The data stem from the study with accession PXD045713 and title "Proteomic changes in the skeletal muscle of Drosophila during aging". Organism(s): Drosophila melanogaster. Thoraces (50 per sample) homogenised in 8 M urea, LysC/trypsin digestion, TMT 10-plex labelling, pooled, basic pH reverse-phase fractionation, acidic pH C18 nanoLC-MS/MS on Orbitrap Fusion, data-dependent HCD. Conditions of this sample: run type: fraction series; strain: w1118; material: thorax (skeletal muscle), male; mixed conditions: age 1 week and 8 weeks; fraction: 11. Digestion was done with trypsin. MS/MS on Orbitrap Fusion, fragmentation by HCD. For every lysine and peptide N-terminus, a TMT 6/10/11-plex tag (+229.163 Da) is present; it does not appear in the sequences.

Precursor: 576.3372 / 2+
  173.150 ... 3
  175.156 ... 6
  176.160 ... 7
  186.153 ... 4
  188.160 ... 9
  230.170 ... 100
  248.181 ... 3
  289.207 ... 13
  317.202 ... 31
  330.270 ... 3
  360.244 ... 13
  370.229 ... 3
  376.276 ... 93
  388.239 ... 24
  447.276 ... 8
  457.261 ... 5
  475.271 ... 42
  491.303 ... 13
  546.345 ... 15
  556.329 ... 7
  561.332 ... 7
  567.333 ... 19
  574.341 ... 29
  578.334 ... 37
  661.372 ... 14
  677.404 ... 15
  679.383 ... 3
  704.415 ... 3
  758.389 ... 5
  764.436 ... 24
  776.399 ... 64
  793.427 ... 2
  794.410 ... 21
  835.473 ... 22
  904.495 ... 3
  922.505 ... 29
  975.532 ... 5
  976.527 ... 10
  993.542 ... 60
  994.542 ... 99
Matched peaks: {"230.170": "tag ion", "289.207": "a1", "317.202": "b1", "360.244": "a2", "370.229": "b2-H2O", "376.276": "y1", "388.239": "b2", "447.276": "a3", "457.261": "b3-H2O", "475.271": "b3", "491.303": "y2", "546.345": "a4", "556.329": "b4-H2O", "567.333": "precursor-H2O²⁺", "574.341": "b4", "578.334": "y3", "661.372": "b5", "677.404": "y4", "758.389": "b6-H2O", "764.436": "y5", "776.399": "b6", "835.473": "y6"}
First choice: SASVSDK
Conf.: almost certain
Runners-up: none close
Molecular formula: C43[13C]8H88N10[15N]2O17; Intensity explained: 68%; Cleavages seen: 6 of 6; Neutral mass: 1150.660 Da; Order not shown by the fragments: none